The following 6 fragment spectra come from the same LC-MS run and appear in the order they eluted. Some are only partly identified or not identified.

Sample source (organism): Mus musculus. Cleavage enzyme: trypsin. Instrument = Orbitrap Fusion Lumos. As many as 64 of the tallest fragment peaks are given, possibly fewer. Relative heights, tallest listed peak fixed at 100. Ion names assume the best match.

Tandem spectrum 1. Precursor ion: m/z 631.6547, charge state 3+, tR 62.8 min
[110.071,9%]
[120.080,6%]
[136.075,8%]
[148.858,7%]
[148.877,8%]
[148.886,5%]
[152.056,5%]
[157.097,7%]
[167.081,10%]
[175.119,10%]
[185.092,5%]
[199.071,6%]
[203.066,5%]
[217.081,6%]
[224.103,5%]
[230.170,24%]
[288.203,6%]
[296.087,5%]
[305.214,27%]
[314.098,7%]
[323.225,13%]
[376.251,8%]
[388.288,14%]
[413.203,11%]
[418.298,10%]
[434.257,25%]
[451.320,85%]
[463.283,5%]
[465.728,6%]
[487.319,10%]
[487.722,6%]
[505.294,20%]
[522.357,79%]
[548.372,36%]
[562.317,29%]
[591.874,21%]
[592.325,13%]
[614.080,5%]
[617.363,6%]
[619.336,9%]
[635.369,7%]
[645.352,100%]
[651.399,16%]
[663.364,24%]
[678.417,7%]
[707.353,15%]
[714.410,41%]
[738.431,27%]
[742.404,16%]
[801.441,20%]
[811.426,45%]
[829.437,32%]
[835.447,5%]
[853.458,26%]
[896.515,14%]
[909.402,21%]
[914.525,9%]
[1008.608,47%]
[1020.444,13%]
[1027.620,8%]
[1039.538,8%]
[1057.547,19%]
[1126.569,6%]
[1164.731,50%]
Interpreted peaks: 451.32: y1, 522.36: y2, 651.40: y3, 738.43: y4, 853.46: y5, 434.26: b1, 505.29: b2, 562.32: b3, 835.45: y5-H2O, 645.35: b4-H3PO4, 742.40: b5-H3PO4, 829.44: b6-H3PO4, 909.40: b6-H2O, 1057.55: b8-H3PO4, 157.10: PS-CO internal, 167.08: PS-H2O internal, 185.09: PS internal, 199.07: SE-H2O internal, 203.07: DS internal, 217.08: SE internal, 413.20: PSLD internal, 305.21: whole tag
Interpretation: (tmtpro)-EAGT(ph)PSLDSEAK(tmtpro) - about even; or (tmtpro)-EAGTPS(ph)LDSEAK(tmtpro) - about even
Same sequence; the site is what is uncertain.
Neutral mass: 1891.942 Da

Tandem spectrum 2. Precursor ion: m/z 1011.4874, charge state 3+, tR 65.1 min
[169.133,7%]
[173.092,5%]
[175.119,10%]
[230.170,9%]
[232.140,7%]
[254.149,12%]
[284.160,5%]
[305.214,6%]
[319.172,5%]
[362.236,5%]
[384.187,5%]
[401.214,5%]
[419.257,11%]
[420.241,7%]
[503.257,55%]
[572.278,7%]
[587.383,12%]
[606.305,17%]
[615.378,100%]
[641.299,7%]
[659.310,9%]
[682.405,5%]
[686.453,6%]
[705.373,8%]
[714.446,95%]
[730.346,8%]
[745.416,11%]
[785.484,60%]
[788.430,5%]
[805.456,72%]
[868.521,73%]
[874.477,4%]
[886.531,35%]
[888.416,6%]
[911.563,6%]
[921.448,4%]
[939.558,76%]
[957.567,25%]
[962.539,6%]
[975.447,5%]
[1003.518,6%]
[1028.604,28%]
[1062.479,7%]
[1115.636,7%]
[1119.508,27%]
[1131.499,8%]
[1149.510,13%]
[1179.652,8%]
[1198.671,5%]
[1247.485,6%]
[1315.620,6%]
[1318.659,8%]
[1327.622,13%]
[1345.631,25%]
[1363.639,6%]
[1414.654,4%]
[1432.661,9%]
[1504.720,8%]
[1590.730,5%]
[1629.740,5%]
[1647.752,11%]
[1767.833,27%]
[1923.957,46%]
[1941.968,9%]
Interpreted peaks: 175.12: y1, 232.14: y2, 319.17: y3, 503.26: y5, 1247.49: y13, 362.24: b1, 419.26: b2, 615.38: b4, 714.45: b5, 785.48: b6, 886.53: b7, 957.57: b8, 1028.60: b9, 1115.64: b10, 572.28: y6-H3PO4, 659.31: y7-H3PO4, 730.35: y8-H3PO4, 888.42: y10-H3PO4, 975.45: y11-H3PO4, 1062.48: y12-H3PO4, 1149.51: y13-H3PO4, 1345.63: y15-H3PO4, 1432.66: y16-H3PO4, 1590.73: y18-H3PO4, 1647.75: y19-H3PO4, 868.52: b7-H2O, 939.56: b8-H2O, 1198.67: b11-H2O, 587.38: a4, 686.45: a5, 173.09: AT internal, 254.15: GPV internal, 284.16: SPV internal, 305.21: whole tag
Interpretation: (tmtpro)-GGPVVATAASTAGGTSPVSSSSAASS(ph)PSSGR - highly likely
Matched intensity: 68% | Bond coverage: 14 of 30 | Neutral mass: 3031.440 Da

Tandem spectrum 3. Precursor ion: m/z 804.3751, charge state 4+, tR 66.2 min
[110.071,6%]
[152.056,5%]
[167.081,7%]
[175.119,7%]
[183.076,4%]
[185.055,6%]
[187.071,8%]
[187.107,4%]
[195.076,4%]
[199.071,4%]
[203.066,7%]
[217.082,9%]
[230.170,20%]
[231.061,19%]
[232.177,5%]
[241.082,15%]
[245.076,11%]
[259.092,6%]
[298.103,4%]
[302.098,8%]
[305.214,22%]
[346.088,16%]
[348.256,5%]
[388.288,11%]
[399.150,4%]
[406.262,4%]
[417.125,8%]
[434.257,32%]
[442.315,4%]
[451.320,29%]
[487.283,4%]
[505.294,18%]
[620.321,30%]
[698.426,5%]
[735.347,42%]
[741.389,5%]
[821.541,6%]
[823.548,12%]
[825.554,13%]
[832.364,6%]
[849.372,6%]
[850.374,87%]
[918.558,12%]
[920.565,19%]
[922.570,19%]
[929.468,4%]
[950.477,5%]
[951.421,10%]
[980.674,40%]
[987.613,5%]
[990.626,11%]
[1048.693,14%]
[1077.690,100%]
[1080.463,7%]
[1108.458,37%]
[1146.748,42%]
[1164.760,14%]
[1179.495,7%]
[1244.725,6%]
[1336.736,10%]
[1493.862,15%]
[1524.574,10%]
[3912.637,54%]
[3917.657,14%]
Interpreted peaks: 451.32: y1, 442.32: y2^2, 980.67: y3, 1244.73: y5, 434.26: b1, 505.29: b2, 620.32: b3, 735.35: b4, 850.37: b5, 1108.46: b7, 1179.50: b8, 1524.57: b11, 1146.75: y5-H3PO4, 1493.86: y8-H3PO4, 487.28: b2-H2O, 832.36: b5-H2O, 406.26: a1, 1080.46: a7, 187.07: AD internal, 187.11: VS internal, 199.07: SE-H2O internal, 203.07: DD-CO internal, 217.08: SE internal, 231.06: DD internal, 241.08: EE-H2O internal, 245.08: DE internal, 259.09: EE internal, 302.10: ADD internal, 346.09: DDD internal, 417.13: ADDD internal, 305.21: whole tag
Interpretation: (tmtpro)-EADDDEEADDDVSEMPS(ph)PK(tmtpro)K(tmtpro) - highly likely; or (tmtpro)-EADDDEEADDDVS(ph)EMPSPK(tmtpro)K(tmtpro) - less likely
Same sequence; the site is what is uncertain.
Matched intensity: 56% | Bond coverage: 12 of 19 | Neutral mass: 3213.471 Da

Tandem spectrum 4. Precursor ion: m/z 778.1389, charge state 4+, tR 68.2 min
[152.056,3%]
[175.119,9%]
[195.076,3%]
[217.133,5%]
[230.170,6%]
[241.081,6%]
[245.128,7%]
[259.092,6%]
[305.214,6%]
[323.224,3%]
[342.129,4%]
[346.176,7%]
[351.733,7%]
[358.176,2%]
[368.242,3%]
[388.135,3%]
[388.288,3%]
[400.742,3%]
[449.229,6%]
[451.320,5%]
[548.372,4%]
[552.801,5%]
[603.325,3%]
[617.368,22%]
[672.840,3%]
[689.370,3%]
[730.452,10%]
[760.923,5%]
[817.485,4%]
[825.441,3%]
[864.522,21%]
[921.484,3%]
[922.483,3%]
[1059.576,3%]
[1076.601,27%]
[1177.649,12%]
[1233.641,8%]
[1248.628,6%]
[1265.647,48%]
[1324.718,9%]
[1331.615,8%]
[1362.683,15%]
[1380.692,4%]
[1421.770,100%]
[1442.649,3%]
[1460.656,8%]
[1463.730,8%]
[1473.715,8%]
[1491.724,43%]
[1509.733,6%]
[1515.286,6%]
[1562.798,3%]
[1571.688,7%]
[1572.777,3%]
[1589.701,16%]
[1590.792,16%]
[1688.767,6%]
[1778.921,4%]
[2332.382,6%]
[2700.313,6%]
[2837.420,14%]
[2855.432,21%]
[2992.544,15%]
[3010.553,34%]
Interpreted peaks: 175.12: y1, 368.24: y3^2, 864.52: y4, 1076.60: y6, 1177.65: y7, 1324.72: y8, 1421.77: y9, 760.92: y10^2, 825.44: y11^2, 1778.92: y12, 358.18: b3^2, 1331.62: b9, 1460.66: b10, 1589.70: b11, 1688.77: b12, 1059.58: y6-NH3, 617.37: b3-H3PO4, 730.45: b4-H3PO4, 817.49: b5-H3PO4, 449.23: b5-H2O^2, 552.80: b8-H3PO4^2, 1233.64: b9-H3PO4, 1362.68: b10-H3PO4, 1442.65: b10-H2O, 1491.72: b11-H3PO4, 1571.69: b11-H2O, 1590.79: b12-H3PO4, 2837.42: b20-H3PO4, 217.13: PF-CO internal, 241.08: EE-H2O internal, 245.13: PF internal, 259.09: EE internal, 342.13: PDE internal, 346.18: PFT internal, 388.14: EEE internal, 305.21: whole tag
Interpretation: (tmtpro)-RSS(ph)ISGTEEEEVPFTPDEQK(tmtpro)R - about even; or (tmtpro)-RS(ph)SISGTEEEEVPFTPDEQK(tmtpro)R - about even
Same sequence; the site is what is uncertain.
Neutral mass: 3108.526 Da

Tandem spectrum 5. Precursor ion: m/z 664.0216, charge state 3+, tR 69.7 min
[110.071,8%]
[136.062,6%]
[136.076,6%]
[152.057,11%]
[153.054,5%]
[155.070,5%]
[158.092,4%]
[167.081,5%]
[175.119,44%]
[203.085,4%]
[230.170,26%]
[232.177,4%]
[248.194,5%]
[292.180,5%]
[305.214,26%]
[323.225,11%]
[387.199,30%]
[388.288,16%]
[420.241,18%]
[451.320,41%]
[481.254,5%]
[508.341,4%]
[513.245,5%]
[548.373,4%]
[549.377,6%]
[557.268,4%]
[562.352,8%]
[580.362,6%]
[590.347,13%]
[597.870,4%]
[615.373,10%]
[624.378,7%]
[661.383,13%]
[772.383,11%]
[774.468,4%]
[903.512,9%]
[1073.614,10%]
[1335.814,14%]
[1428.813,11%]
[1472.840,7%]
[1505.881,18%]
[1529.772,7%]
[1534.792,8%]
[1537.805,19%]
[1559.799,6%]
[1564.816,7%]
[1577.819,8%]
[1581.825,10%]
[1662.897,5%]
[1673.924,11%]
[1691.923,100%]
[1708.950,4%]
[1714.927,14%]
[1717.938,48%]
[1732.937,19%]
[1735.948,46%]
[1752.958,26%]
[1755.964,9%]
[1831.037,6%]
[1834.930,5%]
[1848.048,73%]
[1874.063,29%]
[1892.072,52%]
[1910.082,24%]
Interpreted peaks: 175.12: y1, 387.20: y3, 420.24: b1, 590.35: b3, 661.38: b4, 774.47: b5, 903.51: b6, 1335.81: b7, 158.09: y1-NH3, 557.27: y5-H3PO4, 1472.84: y11-H3PO4, 1505.88: b9-H3PO4, 562.35: a3, 305.21: whole tag
Interpretation: (tmtpro)-DGLALEK(tmtpro)TS(ph)PDR - highly likely; or (tmtpro)-DGLALEK(tmtpro)T(ph)SPDR - less likely
Same sequence; the site is what is uncertain.
Matched intensity: 21% | Bond coverage: 8 of 11 | Neutral mass: 1989.043 Da

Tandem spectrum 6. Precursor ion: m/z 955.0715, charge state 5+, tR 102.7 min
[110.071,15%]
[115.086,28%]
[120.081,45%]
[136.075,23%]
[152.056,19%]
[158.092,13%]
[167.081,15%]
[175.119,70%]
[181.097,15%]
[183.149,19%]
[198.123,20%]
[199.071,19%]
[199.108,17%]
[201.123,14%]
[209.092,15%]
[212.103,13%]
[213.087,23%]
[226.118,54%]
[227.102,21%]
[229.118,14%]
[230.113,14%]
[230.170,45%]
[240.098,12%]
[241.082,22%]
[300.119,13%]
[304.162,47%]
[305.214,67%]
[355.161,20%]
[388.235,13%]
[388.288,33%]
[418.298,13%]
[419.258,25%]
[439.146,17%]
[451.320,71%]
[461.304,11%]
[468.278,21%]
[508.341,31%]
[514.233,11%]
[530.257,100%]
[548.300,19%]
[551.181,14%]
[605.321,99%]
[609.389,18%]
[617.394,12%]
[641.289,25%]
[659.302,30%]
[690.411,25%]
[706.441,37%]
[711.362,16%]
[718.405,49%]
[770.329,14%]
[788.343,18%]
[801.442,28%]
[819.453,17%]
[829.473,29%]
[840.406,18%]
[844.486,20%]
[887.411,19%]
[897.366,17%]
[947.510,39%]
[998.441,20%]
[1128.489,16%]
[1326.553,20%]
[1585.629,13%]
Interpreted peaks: 451.32: y1, 508.34: y2, 609.39: y3, 706.44: y4, 419.26: b1, 548.30: b2, 605.32: b3, 718.41: b4, 819.45: b5, 947.51: b6, 388.24: y5-H3PO4^2, 801.44: b5-H2O, 690.41: a4, 300.12: PDS internal, 617.39: SPK(tmtpro) internal, 829.47: PDSPK(tmtpro) internal, 120.08: immonium F, 305.21: whole tag
Interpretation: (tmtpro)-NEGITQPLPDSPK(tmtpro)PM(ox)GTDQAIDALSSDFTC(cam)SS(ph)PTGK(tmtpro) - more likely than not; or (tmtpro)-NEGITQPLPDS(ph)PK(tmtpro)PM(ox)GTDQAIDALSSDFTC(cam)SSPTGK(tmtpro) - less likely
Same sequence; the site is what is uncertain.
Neutral mass: 4770.321 Da